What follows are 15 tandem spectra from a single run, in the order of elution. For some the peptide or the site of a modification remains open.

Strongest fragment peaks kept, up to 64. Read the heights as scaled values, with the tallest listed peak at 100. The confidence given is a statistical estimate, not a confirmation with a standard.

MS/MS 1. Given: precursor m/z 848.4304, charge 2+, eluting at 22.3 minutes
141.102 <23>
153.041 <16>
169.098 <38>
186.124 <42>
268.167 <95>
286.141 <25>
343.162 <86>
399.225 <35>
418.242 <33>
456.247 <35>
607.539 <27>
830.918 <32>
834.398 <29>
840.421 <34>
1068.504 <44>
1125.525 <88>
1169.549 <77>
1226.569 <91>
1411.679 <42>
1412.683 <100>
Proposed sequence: (+57.02)-VKELTYQTEEDRK
Match confidence: outside chance, 30%
Other candidates: VK(+57.02)ELTYQTEEDRK, outside chance, 10%; something unlisted, uncertain, 60%
These differ only in where the modification sits.
Peak identities, taking the likeliest candidate: 268.167 -> b2-NH3 | 418.242 -> y3 | 1068.504 -> y8 | 1169.549 -> y9 | 1411.679 -> y11

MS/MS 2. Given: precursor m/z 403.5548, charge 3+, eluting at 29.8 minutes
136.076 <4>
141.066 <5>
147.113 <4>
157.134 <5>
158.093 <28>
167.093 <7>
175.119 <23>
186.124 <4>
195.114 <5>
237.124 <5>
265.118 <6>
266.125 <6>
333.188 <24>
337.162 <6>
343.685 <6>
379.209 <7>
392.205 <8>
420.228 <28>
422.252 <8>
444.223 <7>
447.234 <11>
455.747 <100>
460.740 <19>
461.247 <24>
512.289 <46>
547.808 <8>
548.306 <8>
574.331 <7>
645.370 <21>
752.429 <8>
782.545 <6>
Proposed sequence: NALAH(+57.02)ALQSAR
Match confidence: probable, 90%
Modifications: carbamidomethylation on H5; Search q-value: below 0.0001
Peak identities: 158.093 -> a2 | 175.119 -> y1 | 266.125 -> internal AH(+57.02) | 333.188 -> y3 | 337.162 -> internal AH(+57.02)A | 379.209 -> internal LAH(+57.02) | 420.228 -> y7++ | 444.223 -> y4-NH3 | 447.234 -> y8-NH3++ | 455.747 -> y8++ | 461.247 -> y4 | 512.289 -> y9++ | 547.808 -> y10++ | 548.306 -> y10++ 13C | 574.331 -> y5 | 645.370 -> y6

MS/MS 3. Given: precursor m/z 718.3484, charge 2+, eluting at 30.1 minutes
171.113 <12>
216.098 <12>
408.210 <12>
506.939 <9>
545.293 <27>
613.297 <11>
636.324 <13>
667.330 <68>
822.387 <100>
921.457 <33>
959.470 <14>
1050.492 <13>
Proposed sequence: VATNEVGEVESSSK
Match confidence: probable, 90%
Modifications: none; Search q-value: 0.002; Specificity: one end was not made by the enzyme
Peak identities: 171.113 -> b2 | 216.098 -> internal TN | 408.210 -> y4 | 636.324 -> y6 | 822.387 -> y8 | 921.457 -> y9 | 1050.492 -> y10

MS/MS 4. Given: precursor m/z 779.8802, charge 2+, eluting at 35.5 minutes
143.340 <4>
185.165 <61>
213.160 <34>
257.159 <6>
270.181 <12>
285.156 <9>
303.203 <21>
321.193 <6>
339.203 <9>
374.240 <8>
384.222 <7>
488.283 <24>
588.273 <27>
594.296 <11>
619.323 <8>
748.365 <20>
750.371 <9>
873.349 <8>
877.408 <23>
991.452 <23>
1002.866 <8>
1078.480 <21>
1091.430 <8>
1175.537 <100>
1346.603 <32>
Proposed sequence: VLGNPSNEEMNAK(+27.99)K
Match confidence: probable, 90%
Modifications: formylation on K13; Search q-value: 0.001
Peak identities: 185.165 -> a2 | 213.160 -> b2 | 270.181 -> b3 | 285.156 -> internal LGN | 303.203 -> y2 | 374.240 -> y3 | 384.222 -> b4 | 488.283 -> y4 | 588.273 -> y10++ | 619.323 -> y5 | 748.365 -> y6 | 877.408 -> y7 | 991.452 -> y8 | 1078.480 -> y9 | 1175.537 -> y10 | 1346.603 -> y12

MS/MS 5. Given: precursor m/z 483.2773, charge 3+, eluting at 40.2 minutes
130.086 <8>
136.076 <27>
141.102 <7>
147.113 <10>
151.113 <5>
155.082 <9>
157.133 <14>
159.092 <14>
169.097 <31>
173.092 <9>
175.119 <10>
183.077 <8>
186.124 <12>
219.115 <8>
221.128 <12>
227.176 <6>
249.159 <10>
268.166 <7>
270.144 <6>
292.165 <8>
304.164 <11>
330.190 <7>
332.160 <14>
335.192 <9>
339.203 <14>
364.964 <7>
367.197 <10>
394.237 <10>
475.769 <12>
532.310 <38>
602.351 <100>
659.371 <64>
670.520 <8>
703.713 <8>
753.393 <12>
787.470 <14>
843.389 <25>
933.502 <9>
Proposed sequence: EAAILYK(+57.02)PAVSTK
Match confidence: uncertain, 55%
Other candidates: something unlisted, uncertain, 45%
Peak identities: 130.086 -> y1-NH3 | 136.076 -> imm Y | 141.102 -> internal PA-CO | 147.113 -> y1 | 169.097 -> internal PA | 173.092 -> a2 | 183.077 -> b2-H2O | 227.176 -> internal IL | 268.166 -> internal PAV | 335.192 -> y3 | 367.197 -> b4-H2O | 394.237 -> y7++ | 475.769 -> y8++ | 532.310 -> y9++ | 602.351 -> y6 | 787.470 -> y7 | 933.502 -> y8-NH3

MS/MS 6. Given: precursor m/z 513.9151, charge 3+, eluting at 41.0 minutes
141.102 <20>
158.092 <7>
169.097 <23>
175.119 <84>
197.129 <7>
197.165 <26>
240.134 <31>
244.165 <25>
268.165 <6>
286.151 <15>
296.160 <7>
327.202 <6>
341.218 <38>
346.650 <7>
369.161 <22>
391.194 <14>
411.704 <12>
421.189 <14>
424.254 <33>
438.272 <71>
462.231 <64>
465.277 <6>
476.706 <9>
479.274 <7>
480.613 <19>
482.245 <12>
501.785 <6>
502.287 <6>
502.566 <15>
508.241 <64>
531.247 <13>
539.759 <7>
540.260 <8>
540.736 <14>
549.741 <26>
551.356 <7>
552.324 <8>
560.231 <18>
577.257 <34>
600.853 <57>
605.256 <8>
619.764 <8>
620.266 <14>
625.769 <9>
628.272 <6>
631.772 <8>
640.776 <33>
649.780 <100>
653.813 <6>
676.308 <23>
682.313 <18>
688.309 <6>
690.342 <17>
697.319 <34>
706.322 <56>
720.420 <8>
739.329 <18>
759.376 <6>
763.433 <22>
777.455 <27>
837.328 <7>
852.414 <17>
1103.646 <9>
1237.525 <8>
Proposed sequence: KIAEQELLDASER and a calcium ion in place of two protons (+37.947 Da), position not fixed by the fragments
Match confidence: probable, 90%
Peak identities: 158.092 -> y1-NH3 | 175.119 -> y1 | 286.151 -> y2-H2O | 369.161 -> b6++ | 391.194 -> y3 | 424.254 -> b4-H2O | 462.231 -> y4 | 476.706 -> y8-H2O++ | 482.245 -> b8++ | 508.241 -> p-NH3+++ | 531.247 -> b9-NH3++ | 539.759 -> b9++ | 540.260 -> b9++ 13C | 540.736 -> y9-H2O++ | 549.741 -> y9++ | 560.231 -> y5-NH3 | 577.257 -> y5 | 605.256 -> y10-H2O++ | 640.776 -> y11-H2O++ | 649.780 -> y11++ | 690.342 -> y6 | 697.319 -> y12-H2O++ | 706.322 -> y12++

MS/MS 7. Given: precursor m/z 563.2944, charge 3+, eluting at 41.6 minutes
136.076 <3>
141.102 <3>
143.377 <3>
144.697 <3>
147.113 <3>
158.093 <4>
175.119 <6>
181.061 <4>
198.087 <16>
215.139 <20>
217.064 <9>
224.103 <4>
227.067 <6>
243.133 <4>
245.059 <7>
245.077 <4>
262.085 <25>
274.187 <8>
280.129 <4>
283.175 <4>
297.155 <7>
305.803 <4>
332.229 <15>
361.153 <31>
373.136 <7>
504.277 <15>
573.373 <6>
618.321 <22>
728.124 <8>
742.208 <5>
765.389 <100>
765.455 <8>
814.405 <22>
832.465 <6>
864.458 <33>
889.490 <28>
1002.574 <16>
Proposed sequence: IEDEQALGMQLQK(+57.02)K
Match confidence: probable, 85%
Other candidates: something unlisted, outside chance, 15%
Modifications: carbamidomethylation on K13; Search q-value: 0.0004
Peak identities: 147.113 -> y1 | 215.139 -> a2 | 243.133 -> b2 | 332.229 -> y2 | 373.136 -> internal DEQ | 573.373 -> y4 | 832.465 -> y6 | 889.490 -> y7 | 1002.574 -> y8

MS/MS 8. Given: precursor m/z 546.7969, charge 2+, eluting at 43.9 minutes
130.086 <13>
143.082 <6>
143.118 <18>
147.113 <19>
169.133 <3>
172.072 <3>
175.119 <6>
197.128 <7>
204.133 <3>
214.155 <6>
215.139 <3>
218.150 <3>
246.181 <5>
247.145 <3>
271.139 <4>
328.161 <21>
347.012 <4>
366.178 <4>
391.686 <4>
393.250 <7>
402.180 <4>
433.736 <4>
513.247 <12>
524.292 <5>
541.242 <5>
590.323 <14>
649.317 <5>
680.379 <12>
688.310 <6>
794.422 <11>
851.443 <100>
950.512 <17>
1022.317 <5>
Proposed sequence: AAVGNK(+27.99)MFVK
Match confidence: probable, 90%
Modifications: formylation on K6; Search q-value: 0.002
Peak identities: 130.086 -> y1-NH3 | 143.082 -> b2 | 147.113 -> y1 | 172.072 -> internal GN | 214.155 -> a3 | 246.181 -> y2 | 247.145 -> internal FV | 271.139 -> internal NK(+27.99) | 328.161 -> internal GNK(+27.99) | 393.250 -> y3 | 402.180 -> internal NK(+27.99)M | 524.292 -> y4 | 680.379 -> y5 | 794.422 -> y6 | 851.443 -> y7 | 950.512 -> y8

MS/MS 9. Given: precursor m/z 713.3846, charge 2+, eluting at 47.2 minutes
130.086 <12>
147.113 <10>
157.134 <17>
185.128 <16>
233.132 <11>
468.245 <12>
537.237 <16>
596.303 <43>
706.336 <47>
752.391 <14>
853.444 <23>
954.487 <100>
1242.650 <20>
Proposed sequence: LASSLTTK(+27.99)GASSFK
Match confidence: probable, 90%
Modifications: formylation on K8; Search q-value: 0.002
Peak identities: 130.086 -> y1-NH3 | 147.113 -> y1 | 157.134 -> a2 | 185.128 -> b2 | 468.245 -> y4 | 596.303 -> y6 | 752.391 -> y7 | 853.444 -> y8 | 954.487 -> y9

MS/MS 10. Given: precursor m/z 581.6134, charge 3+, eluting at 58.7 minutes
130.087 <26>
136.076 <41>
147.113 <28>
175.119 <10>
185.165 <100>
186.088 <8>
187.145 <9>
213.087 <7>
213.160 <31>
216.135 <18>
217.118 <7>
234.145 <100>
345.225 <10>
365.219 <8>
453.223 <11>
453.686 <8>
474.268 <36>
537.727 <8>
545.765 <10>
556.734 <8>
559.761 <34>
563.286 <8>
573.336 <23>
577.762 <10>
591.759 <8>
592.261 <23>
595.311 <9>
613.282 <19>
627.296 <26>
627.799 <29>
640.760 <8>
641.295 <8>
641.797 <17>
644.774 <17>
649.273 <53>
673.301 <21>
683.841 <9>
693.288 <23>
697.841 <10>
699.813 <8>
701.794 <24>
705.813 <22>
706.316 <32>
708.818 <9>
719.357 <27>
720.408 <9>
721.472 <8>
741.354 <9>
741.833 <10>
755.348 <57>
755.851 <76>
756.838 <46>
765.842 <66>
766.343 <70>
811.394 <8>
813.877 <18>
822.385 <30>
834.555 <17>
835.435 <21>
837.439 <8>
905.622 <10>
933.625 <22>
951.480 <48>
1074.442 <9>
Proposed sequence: VLNASAIPEGQYIDSK plus a calcium ion in place of two protons (+37.947 Da), site not determined
Match confidence: uncertain, 40%
Other candidates: something unlisted, uncertain, 60%
Peak identities: 130.087 -> y1-NH3 | 136.076 -> imm Y | 147.113 -> y1 | 185.165 -> a2 | 213.160 -> b2 | 216.135 -> y2-H2O | 217.118 -> y2-NH3 | 234.145 -> y2 | 537.727 -> y9++ | 673.301 -> y12++ | 699.813 -> y13-H2O++ | 708.818 -> y13++ | 756.838 -> y14-H2O++ | 765.842 -> y14++ | 766.343 -> y14++ 13C | 813.877 -> y15-NH3++ | 822.385 -> y15++ | 1074.442 -> y9

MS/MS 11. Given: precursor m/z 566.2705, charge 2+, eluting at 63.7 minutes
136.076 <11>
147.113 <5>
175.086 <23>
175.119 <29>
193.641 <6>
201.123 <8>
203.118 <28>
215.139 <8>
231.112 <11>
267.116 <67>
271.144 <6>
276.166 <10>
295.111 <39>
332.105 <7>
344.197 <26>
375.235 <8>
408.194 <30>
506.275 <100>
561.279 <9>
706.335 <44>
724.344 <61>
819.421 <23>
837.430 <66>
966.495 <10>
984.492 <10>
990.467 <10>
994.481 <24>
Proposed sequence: M(+15.99)FLW(+31.99)MVTR
Match confidence: probable, 90%
Modifications: oxidation on M1 and dioxidation on W4; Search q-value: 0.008
Peak identities: 175.119 -> y1 | 201.123 -> internal VT | 231.112 -> b2-CH4SO | 267.116 -> a2 | 276.166 -> y2 | 295.111 -> b2 | 344.197 -> b3-CH4SO | 375.235 -> y3 | 408.194 -> b3 | 506.275 -> y4 | 706.335 -> y5-H2O | 724.344 -> y5 | 819.421 -> y6-H2O | 837.430 -> y6 | 984.492 -> y7

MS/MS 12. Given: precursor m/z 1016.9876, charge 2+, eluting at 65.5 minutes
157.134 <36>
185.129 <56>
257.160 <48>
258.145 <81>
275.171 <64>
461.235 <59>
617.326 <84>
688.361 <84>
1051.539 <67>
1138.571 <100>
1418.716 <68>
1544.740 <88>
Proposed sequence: ALSSMGANYSSYLAK(+27.99)ADQK
Match confidence: uncertain, 40%
Other candidates: something unlisted, uncertain, 60%
Peak identities: 157.134 -> a2 | 185.129 -> b2 | 257.160 -> y2-H2O | 258.145 -> y2-NH3 | 275.171 -> y2 | 461.235 -> y4 | 617.326 -> y5 | 688.361 -> y6 | 1051.539 -> y9 | 1138.571 -> y10

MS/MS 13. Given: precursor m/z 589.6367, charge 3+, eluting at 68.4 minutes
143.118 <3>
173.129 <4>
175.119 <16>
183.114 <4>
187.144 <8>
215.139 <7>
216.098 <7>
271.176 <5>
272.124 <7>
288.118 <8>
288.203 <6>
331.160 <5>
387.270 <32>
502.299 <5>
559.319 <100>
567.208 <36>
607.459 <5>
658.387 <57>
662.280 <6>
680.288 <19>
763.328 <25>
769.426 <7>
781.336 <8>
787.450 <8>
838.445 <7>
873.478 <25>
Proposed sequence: TGEC(+47.98)KITLSQVGDVLR
Match confidence: probable, 85%
Other candidates: something unlisted, outside chance, 15%
Modifications: trioxidation on C4; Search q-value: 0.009
Peak identities: 175.119 -> y1 | 187.144 -> internal IT-CO | 215.139 -> internal IT | 216.098 -> internal SQ | 271.176 -> y2-NH3 | 272.124 -> internal VGD | 288.118 -> b3 | 288.203 -> y2 | 387.270 -> y3 | 502.299 -> y4 | 559.319 -> y5 | 567.208 -> b5 | 658.387 -> y6 | 662.280 -> b6-H2O | 680.288 -> b6 | 763.328 -> b7-H2O | 769.426 -> y7-NH3 | 781.336 -> b7 | 873.478 -> y8

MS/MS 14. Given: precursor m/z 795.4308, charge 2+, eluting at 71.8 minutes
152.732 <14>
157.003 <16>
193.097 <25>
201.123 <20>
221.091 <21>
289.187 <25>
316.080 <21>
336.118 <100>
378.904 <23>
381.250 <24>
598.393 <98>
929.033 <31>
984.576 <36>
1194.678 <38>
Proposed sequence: GYDLRSDAIPIVAAK at M+1
Match confidence: favoured, 65%
Other candidates: something unlisted, outside chance, 35%
Peak identities: 193.097 -> a2 | 201.123 -> y2-NH3 | 221.091 -> b2 | 289.187 -> y3 | 336.118 -> b3 | 381.250 -> internal PIVA | 598.393 -> y6 | 984.576 -> y10

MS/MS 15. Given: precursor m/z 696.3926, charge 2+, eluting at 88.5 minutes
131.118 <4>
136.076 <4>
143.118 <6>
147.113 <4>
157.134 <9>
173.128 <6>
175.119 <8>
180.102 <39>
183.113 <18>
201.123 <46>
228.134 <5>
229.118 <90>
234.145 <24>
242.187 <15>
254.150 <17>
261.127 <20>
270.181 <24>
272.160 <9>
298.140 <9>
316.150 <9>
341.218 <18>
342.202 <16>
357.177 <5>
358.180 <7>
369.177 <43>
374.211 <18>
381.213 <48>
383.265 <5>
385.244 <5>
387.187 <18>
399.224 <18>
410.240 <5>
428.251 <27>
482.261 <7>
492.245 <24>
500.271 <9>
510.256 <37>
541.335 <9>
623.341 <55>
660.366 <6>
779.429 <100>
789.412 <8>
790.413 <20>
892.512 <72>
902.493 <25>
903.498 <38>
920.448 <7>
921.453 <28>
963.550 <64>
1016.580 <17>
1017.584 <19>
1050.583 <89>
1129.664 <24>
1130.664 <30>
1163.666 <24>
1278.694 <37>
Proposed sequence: IDLSAIK(+27.99)IEFSK
Match confidence: probable, 90%
Modifications: formylation on K7; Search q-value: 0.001
Peak identities: 147.113 -> y1 | 201.123 -> a2 | 229.118 -> b2 | 234.145 -> y2 | 242.187 -> internal IK(+27.99)-CO | 254.150 -> internal LSA-H2O | 270.181 -> internal IK(+27.99) | 272.160 -> internal LSA | 298.140 -> internal DLS-H2O | 316.150 -> internal DLS | 341.218 -> internal AIK(+27.99) | 342.202 -> b3 | 381.213 -> y3 | 383.265 -> internal IK(+27.99)I | 385.244 -> internal LSAI | 387.187 -> internal DLSA | 399.224 -> internal K(+27.99)IE | 428.251 -> internal SAIK(+27.99) | 482.261 -> b5-H2O | 492.245 -> y4-H2O | 500.271 -> b5 | 510.256 -> y4 | 623.341 -> y5 | 779.429 -> y6 | 892.512 -> y7 | 963.550 -> y8 | 1050.583 -> y9 | 1163.666 -> y10 | 1278.694 -> y11

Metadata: The sample material stems from Mus musculus. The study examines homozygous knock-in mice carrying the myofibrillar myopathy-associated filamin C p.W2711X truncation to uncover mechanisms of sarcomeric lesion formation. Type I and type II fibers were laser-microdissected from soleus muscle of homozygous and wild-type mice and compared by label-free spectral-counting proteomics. Conditions of this sample: material: soleus muscle fiber sarcoplasm, laser-microdissected; extract: tryptic digest. Proteins were subjected to digestion with trypsin. MS used: Q Exactive.